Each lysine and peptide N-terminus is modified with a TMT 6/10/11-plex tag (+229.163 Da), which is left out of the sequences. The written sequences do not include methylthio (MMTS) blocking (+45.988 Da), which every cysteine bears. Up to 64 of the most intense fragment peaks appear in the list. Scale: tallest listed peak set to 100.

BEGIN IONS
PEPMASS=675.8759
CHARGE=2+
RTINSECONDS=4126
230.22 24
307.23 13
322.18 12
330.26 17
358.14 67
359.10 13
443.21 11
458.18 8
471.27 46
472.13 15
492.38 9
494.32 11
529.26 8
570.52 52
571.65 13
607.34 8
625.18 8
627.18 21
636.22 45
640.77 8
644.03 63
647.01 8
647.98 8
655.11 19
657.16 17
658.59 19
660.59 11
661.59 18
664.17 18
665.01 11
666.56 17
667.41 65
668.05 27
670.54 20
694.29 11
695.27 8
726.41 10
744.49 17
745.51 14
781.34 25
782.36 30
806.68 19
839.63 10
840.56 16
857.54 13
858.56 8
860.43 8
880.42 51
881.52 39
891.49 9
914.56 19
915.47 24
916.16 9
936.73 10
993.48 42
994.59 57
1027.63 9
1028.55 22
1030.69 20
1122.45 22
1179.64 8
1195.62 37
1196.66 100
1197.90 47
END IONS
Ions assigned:
494.32  y_4
607.34  y_5 +I
694.29  y_6 +S
781.34  y_7 +S
880.42  y_8 +V
993.48  y_9 +I
358.14  b_1 +Q
471.27  b_2 +I
570.52  b_3 +V
744.49  b_5 +SS
857.54  b_6 +I
914.56  b_7 +G
1027.63  b_8 +L
726.41  b_5-H2O
840.56  b_6-NH3
330.26  a_1
443.21  a_2
359.10  b_1 isotope
472.13  b_2 isotope
571.65  b_3 isotope
858.56  b_6 isotope
Best match: QIVSSIGLCR (firm, 99%)
Chemical formula: C54[13C]4H104N15[15N]O16S2
Calculated mass: 1349.7362 Da
Explained intensity: 33%
Cleavages seen: 8 of 9
Protein: Nephronectin (NPNT, Q6UXI9)
Residues: 28-37
Residues the ladder does not order: C9-R10

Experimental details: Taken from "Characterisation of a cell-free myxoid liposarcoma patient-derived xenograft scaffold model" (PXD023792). The material is from Homo sapiens. The study builds a cell-free 3D model of myxoid liposarcoma by decellularising patient-derived xenograft tumours grown in nude mice. Mass spectrometry characterised the protein composition of the scaffolds (four replicates), which were then repopulated with sarcoma cells with or without FUS::DDIT3 expression and studied by RNA sequencing. Proteins were digested with trypsin. Fragmentation was carried out by CID, with Orbitrap Fusion as the instrument. Low-resolution MS/MS; allow 0.5 m/z on fragment masses.